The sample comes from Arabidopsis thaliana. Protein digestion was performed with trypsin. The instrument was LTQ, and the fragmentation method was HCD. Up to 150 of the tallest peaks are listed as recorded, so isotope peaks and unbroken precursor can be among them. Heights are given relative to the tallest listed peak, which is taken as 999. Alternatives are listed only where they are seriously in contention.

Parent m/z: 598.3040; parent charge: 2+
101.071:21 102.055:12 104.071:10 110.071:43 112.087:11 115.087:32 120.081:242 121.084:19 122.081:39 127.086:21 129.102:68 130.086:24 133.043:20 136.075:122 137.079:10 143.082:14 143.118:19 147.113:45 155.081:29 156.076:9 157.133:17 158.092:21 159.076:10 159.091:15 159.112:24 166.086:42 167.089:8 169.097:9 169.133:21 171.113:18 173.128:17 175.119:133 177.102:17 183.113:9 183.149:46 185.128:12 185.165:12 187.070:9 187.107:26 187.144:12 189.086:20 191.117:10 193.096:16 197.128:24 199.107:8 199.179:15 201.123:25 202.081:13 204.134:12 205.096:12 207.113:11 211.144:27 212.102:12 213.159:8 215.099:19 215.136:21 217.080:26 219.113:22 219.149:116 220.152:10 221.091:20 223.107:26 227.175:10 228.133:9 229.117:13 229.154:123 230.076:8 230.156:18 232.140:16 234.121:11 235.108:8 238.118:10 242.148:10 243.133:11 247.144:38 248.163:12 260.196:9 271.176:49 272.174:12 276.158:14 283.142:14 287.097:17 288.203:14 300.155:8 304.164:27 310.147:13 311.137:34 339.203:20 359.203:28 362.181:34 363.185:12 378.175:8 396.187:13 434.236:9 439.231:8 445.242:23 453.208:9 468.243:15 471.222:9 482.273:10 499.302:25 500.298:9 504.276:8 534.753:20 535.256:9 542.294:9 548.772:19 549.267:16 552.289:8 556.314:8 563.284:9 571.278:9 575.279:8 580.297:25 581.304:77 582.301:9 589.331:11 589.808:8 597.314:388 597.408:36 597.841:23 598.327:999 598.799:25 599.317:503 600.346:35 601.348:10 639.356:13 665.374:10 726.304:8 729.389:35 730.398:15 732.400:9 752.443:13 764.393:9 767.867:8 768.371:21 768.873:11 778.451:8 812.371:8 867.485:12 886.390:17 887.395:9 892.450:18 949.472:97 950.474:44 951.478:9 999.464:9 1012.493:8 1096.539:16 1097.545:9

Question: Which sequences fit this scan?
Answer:
* VFGYETPNLR (0.90)

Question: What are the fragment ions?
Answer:
ion	m/z
y1 +R	175.119
y2 +L	288.203
y4 +PN	499.302
y5 +T	600.346
y6 +E	729.389
y7 +Y	892.450
y8 +G	949.472
y9 +F	1096.539
y9++	548.772
b2 +VF	247.144
b3 +G	304.164
y1-NH3	158.092
y2-NH3	271.176
y4-NH3	482.273
a2	219.149
E immonium	102.055
R-NH3 immonium	112.087
F immonium	120.081
Y immonium	136.075
F immonium M+1	121.084
Y immonium M+1	137.079
a2 M+1	220.152
y5 M+1	601.348
y6 M+1	730.398
y8 M+1	950.474
y8 M+2	951.478
y9 M+1	1097.545

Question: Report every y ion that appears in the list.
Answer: y1, y2, y4, y5, y6, y7, y8 and y9.

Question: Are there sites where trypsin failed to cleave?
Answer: None were missed.